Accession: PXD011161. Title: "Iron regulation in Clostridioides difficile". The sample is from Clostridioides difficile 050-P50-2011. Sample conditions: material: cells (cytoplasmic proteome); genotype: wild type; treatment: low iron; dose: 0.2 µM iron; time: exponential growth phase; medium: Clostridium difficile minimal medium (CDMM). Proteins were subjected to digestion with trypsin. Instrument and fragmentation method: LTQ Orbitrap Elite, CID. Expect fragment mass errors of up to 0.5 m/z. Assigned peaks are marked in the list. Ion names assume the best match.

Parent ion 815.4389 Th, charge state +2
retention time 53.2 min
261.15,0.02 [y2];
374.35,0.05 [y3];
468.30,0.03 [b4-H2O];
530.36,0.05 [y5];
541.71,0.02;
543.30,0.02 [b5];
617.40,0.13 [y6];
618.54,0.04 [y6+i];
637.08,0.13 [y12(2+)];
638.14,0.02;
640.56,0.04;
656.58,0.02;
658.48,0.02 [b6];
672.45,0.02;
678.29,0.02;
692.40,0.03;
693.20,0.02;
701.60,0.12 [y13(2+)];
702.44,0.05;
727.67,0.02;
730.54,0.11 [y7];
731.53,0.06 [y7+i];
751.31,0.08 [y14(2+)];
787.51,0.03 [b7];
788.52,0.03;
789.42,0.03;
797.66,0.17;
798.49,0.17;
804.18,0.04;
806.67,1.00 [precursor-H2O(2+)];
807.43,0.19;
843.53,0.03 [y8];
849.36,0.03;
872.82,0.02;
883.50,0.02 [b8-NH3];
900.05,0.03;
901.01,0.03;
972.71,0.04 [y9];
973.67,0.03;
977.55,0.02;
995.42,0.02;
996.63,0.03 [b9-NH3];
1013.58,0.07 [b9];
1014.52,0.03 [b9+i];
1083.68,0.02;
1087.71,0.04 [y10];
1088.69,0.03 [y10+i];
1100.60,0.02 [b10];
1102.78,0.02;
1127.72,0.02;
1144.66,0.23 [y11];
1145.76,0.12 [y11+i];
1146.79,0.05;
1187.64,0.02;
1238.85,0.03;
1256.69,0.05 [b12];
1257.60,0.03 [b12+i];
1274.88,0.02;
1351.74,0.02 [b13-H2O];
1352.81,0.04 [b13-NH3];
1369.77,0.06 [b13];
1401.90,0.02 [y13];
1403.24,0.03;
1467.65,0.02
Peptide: EVEKGDEILSGVINK
Certainty: 99%
PTMs: none; Elemental formula: C70H120N18O26; Explained intensity: 68%; Bonds covered: 12 of 14; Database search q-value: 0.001; Precursor neutral mass: 1628.863 Da; Order taken from the database: G11-V12, N14-K15